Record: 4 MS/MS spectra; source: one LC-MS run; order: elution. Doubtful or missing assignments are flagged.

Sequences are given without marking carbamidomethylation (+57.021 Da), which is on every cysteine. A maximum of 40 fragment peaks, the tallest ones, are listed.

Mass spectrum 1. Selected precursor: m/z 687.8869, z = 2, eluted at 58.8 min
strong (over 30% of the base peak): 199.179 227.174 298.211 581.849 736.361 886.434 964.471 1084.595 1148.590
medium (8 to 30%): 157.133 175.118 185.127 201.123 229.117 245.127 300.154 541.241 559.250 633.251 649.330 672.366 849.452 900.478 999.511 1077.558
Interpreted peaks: 199.179 [a2]; 227.174 [b2]; 298.211 [b3]; 1148.590 [y12]; 736.361 [y8]; 964.471 [y10]; 201.123 [y2-NH3]; 229.117 [int. LD]; 1077.558 [y11]; 849.452 [y9]; 157.133 [int. IA-CO]; 300.154 [int. ALD]; 185.127 [int. IA]
Possible sequences:
1. LIALDLAGM(+31.99)VAGAK, probability 0.35
Measured neutral mass: 1373.759 Da

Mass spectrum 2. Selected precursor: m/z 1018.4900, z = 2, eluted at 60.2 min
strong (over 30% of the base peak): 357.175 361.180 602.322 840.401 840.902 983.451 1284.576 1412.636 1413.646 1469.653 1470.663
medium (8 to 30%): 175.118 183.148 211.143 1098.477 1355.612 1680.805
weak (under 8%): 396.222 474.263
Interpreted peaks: 1470.663 [y14 M+1]; 602.322 [y6]; 1469.653 [y14]; 357.175 [b4]; 1284.576 [y11]; 361.180 [y3]; 1413.646 [y13 M+1]; 840.401 [y16(2+)]; 1412.636 [y13]; 983.451 [y8]; 1098.477 [y9]; 175.118 [y1]; 183.148 [int. PL-CO]; 211.143 [int. PL]; 1355.612 [y12]; 474.263 [y4]; 396.222 [int. PLGGA]
Possible sequences:
1. IGADPLGGASVDYW(+31.99)GAIGER, probability 0.90
Precursor mass error: +0.4 ppm
Explained intensity: 87%
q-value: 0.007
Measured neutral mass: 2034.965 Da

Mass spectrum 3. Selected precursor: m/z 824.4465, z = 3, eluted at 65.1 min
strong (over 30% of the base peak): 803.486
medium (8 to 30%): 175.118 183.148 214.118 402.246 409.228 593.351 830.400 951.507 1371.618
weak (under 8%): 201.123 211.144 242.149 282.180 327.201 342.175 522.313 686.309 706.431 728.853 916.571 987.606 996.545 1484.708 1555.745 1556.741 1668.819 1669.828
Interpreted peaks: 803.486 [y7]; 402.246 [y7(2+)]; 593.351 [y5]; 175.118 [y1]; 409.228 [y3]; 1371.618 [b13]; 183.148 [int. LP-CO]; 214.118 [b2]; 686.309 [b13(2+)]; 282.180 [int. ALP]; 1669.828 [b16 M+1]; 327.201 [b3]; 1555.745 [b15]; 706.431 [y6]; 211.144 [int. LP]; 1668.819 [b16]; 987.606 [y9]; 916.571 [y8]; 242.149 [int. GLA]; 522.313 [y4]; 1484.708 [b14]
Possible sequences:
1. VNIIGEHTDYN(+0.98)GGLALPIALPHR, probability 0.75
2. VNIIGEHTDYNGGLALPIALPHR via the M+1 peak, probability 0.15
The extra dalton could be deamidation or an isotope peak.
Measured neutral mass: 2470.318 Da

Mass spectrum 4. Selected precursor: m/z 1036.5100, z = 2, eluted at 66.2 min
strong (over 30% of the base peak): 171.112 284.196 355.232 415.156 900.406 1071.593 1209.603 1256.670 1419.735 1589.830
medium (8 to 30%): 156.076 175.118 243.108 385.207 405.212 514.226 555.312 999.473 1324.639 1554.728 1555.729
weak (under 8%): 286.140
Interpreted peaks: 1209.603 [y12]; 284.196 [b3]; 415.156 [y4]; 355.232 [b4]; 900.406 [y9]; 171.112 [b2]; 514.226 [y5]; 156.076 [y1]; 243.108 [y2]; 1555.729 [y15 M+1]; 385.207 [int. DIVG]; 999.473 [y10]; 1324.639 [y13]; 1554.728 [y15]
Possible sequences:
1. GILAYTEDPIVSADIVGDSH, probability 0.99
Precursor mass error: -2.7 ppm
Explained intensity: 62%
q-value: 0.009
Measured neutral mass: 2071.005 Da
Termini: one end was not made by the enzyme

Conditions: The proteins underwent trypsin digestion. The spectra were recorded on Q Exactive.